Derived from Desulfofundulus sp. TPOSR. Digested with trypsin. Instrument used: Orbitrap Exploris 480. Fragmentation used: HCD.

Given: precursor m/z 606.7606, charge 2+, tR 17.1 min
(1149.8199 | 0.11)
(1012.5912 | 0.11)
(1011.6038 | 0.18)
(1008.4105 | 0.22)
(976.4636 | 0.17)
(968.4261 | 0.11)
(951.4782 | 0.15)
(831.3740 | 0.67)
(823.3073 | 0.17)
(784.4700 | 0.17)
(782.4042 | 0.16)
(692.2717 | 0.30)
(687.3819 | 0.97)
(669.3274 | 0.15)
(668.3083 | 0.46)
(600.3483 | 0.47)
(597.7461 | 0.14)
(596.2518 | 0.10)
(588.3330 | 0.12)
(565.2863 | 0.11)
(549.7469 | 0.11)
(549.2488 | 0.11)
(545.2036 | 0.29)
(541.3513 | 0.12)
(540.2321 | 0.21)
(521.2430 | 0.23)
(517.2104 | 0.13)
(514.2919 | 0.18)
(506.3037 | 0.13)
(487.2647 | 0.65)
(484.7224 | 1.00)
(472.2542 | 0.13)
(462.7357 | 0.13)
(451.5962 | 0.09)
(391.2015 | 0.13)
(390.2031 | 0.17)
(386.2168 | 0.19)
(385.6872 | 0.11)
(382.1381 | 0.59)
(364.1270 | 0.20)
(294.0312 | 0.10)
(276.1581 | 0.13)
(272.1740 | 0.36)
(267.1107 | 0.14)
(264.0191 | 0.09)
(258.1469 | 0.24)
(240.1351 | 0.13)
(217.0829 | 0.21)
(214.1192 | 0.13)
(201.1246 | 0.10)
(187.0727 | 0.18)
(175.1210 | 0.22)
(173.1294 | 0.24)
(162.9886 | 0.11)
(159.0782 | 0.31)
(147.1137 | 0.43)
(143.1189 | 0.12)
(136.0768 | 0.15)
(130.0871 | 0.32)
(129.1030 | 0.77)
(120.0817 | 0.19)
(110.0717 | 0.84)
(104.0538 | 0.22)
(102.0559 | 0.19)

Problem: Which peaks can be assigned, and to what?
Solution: y1 +K (147.1137), y2 +E (276.1581), y3 +N (390.2031), y4 +M (521.2430), y5 +F (668.3083), y6 +Y (831.3740), y7 +H (968.4261), y7(2+) (484.7224), y8(2+) +E (549.2488), b3 +DEH (382.1381), b4 +Y (545.2036), b5 +F (692.2717), b6 +M (823.3073), y1-H2O (129.1030), y1-NH3 (130.0871), y2-H2O (258.1469), y8-H2O(2+) (540.2321), b3-H2O (364.1270), a2 (217.0829), a4 (517.2104), p-H2O(2+) (597.7461), internal EH (267.1107), imm(E) (102.0559), imm(M) (104.0538), imm(H) (110.0717), imm(F) (120.0817), imm(Y) (136.0768), y8(2+)+i (549.7469)

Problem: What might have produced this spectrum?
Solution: DEHYFMNEK (prob. 0.90)

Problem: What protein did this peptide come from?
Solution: Pyridine nucleotide-disulfide oxidoreductase (GFC01_07485, A0A6N7IQ26, Desulfofundulus thermobenzoicus), residues 69 to 77 (shared; other genes: 1).

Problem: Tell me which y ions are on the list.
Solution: y1, y2, y3, y4, y5, y6, y7 and y8.